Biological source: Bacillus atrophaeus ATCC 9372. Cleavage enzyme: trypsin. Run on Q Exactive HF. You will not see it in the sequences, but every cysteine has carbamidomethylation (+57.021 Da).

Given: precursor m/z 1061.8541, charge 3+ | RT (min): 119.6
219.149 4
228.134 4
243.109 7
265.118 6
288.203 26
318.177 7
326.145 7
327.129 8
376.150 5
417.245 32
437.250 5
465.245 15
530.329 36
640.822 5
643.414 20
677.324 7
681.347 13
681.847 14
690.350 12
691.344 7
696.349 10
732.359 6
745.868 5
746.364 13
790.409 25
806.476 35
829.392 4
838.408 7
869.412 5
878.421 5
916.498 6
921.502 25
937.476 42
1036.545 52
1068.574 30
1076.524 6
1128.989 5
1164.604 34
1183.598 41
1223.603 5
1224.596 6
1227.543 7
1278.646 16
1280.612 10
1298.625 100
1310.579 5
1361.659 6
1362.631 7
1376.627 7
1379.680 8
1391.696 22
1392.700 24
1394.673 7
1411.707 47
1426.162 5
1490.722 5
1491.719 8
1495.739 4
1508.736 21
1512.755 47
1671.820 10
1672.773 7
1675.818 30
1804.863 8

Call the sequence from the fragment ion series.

The precursor is at m/z 1061.8541, its charge is 3+, and its neutral mass is 3182.540 Da.

Start at 19.018 (water plus a proton) and follow the y series from the C-terminus:
y2 288.203: +269.185 = a gap (could be L/I + R, in either order)
y3 417.245: +129.042 = E
y4 530.329: +113.084 = L/I
y5 643.414: +113.085 = L/I
y6 806.476: +163.062 = Y
y7 921.502: +115.026 = D
y8 1068.574: +147.072 = F
y9 1183.598: +115.024 = D
y10 1298.625: +115.027 = D
y11 1411.707: +113.082 = L/I
y12 1512.755: +101.048 = T
y13 1675.818: +163.063 = Y
y14 1804.863: +129.045 = E
MH+ - last y ion: 1378.68 = a stretch that the mass alone does not identify

b fragments, read from the N-terminus, starting with one proton (1.007):
b 465.245: +464.238 = a stretch that the mass alone does not identify
b 677.324: +212.079 = a gap (could be D + P, in either order)
b 790.409: +113.085 = L/I
b 937.476: +147.067 = F
b 1036.545: +99.069 = V
b 1164.604: +128.059 = Q
b 1278.646: +114.042 = N
b 1508.736: +230.090 = a gap (could be E + T, or M + V, in either order)

The complement of y 1804.863 lies 101.05 from b 1278.646: T

From these steps alone: <gap 464.238><gap 212.079>LFVQNTEYTLDDFDYLLE<gap 269.185>. Any L could be I.

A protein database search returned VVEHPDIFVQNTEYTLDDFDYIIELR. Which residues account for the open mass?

VVEH accounts for the 464.238 gap (calc. 464.238).
PD accounts for the 212.079 gap (calc. 212.080).
LR accounts for the 269.185 gap (calc. 269.185).
The peptide's calculated mass is 3182.545 Da.

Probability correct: 0.99
Marked peaks: y_10 1298.625; b_9 1036.545; y_12 1512.755; y_11 1411.707; b_8 937.476; y_9 1183.598; y_4 530.329; y_6 806.476; b_10 1164.604; y_3 417.245; y_8 1068.574; y_13 1675.818; y_2 288.203; y_7 921.502; b_7 790.409; b_13 1508.736; y_5 643.414; b_11 1278.646; b_4 465.245; b_12-18^2 M+1 681.847; b_12-18^2 681.347; b_13-17^2 746.364; b_12^2 690.350; y_10-18 1280.612; y_14 1804.863; b_13-17 1491.719; y_13^2 838.408; b_6 677.324; y_11-17 1394.673; int(QN) 243.109; int(YT) 265.118; a_4 437.250; b_13-18^2 745.868; b_15-17^2 878.421; b_13-18 1490.722; y_12-17 1495.739; int(VQ) 228.134